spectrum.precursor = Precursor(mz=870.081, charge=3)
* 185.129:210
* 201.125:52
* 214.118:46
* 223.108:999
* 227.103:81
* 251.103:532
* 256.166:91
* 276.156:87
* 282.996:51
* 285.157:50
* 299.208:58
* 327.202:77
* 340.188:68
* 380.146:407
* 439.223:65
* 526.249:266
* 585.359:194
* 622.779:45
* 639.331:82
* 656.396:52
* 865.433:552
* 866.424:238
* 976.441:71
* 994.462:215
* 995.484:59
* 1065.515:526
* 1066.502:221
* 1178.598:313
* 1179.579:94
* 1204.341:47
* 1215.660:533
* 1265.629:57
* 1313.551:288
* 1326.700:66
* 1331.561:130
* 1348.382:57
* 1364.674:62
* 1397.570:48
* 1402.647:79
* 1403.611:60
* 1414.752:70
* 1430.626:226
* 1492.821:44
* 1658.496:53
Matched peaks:
276.16 → y2+
439.22 → y3+
526.25 → y4+
639.33 → y5+
865.43 → y7+
994.46 → y8+
1065.52 → y9+
1178.60 → y10+
1364.67 → y12+
1179.58 → y21++
251.10 → b2+
380.15 → b3+
1331.56 → b12+
1430.63 → b13+
1313.55 → b12-H2O+
223.11 → a2+
1402.65 → a13+
185.13 → int(IA)
201.13 → int(SL)
227.10 → int(EP)
340.19 → int(PEL)
Sequence: SYEVSLENQTASVIAEPELSYEK with a sodium ion in place of a proton (+21.982 Da); the site is not settled (strong, 90%)

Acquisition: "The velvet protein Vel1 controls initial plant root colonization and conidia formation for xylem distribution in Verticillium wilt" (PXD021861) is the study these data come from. Source organism: Verticillium dahliae JR2. Experimental condition: strain: JR2; material: mycelium; medium: potato dextrose medium; time: 72 h growth; extract: GFP-Trap affinity pull-down. Protease: trypsin. Measurements were performed with Q Exactive HF as the instrument. The software merged each recognised isotope cluster into one peak at charge 1.